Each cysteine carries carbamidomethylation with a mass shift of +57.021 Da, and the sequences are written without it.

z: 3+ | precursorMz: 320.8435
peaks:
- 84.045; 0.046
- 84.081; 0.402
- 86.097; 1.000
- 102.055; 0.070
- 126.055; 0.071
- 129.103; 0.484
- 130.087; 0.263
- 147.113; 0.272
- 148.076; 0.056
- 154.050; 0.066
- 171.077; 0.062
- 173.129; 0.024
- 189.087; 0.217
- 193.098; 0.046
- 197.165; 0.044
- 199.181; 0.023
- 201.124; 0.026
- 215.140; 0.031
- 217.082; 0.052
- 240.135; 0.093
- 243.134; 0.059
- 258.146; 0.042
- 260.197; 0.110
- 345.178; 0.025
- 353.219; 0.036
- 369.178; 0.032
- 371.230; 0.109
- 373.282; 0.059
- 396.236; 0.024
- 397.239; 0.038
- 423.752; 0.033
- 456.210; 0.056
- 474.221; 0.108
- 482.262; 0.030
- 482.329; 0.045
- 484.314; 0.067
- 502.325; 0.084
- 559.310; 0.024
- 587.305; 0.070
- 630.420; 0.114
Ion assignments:
| m/z | ion |
|---|---|
| 147.113 | y1 |
| 260.197 | y2 |
| 373.282 | y3 |
| 502.325 | y4 |
| 129.103 | y1-H2O |
| 130.087 | y1-NH3 |
| 484.314 | y4-H2O |
| 215.140 | internal IE-CO |
| 243.134 | internal IE |
| 84.045 | Imm-E-H2O |
| 84.081 | Imm-K-NH3 |
| 86.097 | Imm-L/I |
| 102.055 | Imm-E |
Interpretation: TEN(+0.98)IEIIK - 85%
Modifications: deamidation on N3
Formula: C42H73N9O16
Monoisotopic mass: 959.5175 Da
Bonds covered: 4 of 7
Order taken from the database: T1-I4

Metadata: organism=Borreliella burgdorferi. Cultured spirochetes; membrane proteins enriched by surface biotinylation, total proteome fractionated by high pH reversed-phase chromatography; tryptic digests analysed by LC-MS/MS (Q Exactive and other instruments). Conditions of this sample: run type: fraction series; strain: B31-5A4; extract: total proteome, high pH reversed-phase fractionation; fraction: fraction 13.